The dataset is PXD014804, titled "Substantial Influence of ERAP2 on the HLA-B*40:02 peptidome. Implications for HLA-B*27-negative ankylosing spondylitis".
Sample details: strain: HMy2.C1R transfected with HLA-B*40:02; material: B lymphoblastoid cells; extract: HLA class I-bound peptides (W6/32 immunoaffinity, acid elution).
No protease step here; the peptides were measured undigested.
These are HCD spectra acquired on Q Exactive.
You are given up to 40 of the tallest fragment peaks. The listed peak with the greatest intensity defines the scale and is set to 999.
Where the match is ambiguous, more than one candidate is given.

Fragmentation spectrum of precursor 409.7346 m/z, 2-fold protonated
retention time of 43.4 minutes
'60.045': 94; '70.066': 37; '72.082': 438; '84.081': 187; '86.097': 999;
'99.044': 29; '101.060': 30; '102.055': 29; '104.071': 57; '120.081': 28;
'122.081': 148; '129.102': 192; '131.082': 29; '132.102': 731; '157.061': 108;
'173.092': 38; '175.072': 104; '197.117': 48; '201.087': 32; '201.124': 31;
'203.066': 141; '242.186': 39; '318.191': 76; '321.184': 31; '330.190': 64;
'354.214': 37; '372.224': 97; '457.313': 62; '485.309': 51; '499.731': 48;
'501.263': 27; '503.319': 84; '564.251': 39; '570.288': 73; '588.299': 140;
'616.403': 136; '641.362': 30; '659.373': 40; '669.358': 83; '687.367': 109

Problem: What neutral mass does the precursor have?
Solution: Take the m/z, subtract 1.00728, multiply what remains by 2, and you get 817.455 Da.

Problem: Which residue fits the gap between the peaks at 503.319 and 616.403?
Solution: The interval measures 113.084 and matches leucine or isoleucine (L/I), residue mass 113.084.

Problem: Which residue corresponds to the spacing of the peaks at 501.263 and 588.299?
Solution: Here the gap is 87.036, a match for serine (S) with its residue mass of 87.032.

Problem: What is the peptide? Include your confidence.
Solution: SDIKGSVL (prob. 0.98)

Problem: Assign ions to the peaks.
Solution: 86.097 [immonium L/I], 132.102 [y(1)], 72.082 [immonium V], 84.081 [immonium K-17], 203.066 [b(2)], 588.299 [b(6)], 616.403 [y(6)], 687.367 [b(7)], 175.072 [a(2)], 372.224 [int. KGSV], 60.045 [a(1)], 503.319 [y(5)], 669.358 [b(7)-18], 570.288 [b(6)-18], 485.309 [y(5)-18], 659.373 [a(7)], 242.186 [int. IK], 501.263 [b(5)]

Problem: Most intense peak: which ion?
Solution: That's immonium L/I at m/z 86.097, in other words the immonium ion of leucine or isoleucine.